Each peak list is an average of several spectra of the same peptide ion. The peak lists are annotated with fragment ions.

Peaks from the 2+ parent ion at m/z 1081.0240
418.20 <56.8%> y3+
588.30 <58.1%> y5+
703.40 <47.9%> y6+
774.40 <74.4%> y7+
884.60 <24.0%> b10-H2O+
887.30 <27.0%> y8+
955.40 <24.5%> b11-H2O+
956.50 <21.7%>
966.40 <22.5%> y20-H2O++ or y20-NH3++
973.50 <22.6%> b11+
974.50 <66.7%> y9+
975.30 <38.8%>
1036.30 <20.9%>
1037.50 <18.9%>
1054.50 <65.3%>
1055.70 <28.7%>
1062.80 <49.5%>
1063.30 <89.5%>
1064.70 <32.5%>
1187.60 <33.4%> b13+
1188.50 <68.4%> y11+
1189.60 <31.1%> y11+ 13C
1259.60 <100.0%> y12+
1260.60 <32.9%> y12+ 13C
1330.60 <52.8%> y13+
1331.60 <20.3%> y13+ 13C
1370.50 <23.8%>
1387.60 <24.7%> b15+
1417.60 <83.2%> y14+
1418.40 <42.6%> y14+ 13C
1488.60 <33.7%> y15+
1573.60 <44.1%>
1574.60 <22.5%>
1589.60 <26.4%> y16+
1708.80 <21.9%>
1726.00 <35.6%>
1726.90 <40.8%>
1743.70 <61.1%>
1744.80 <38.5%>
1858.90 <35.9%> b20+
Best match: VLSNGTTASAAVDSLADGIDFH
Confidence in the match: secure
Molecular formula: C92H145N25O35 | Calculated mass: 2160.0335 Da | Backbone bonds with an ion: 13 of 21 | Protein's organism: Schizosaccharomyces pombe

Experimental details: This sample is of Schizosaccharomyces pombe origin. The fragmentation method was CID. Expect fragment mass errors of up to 0.5 m/z.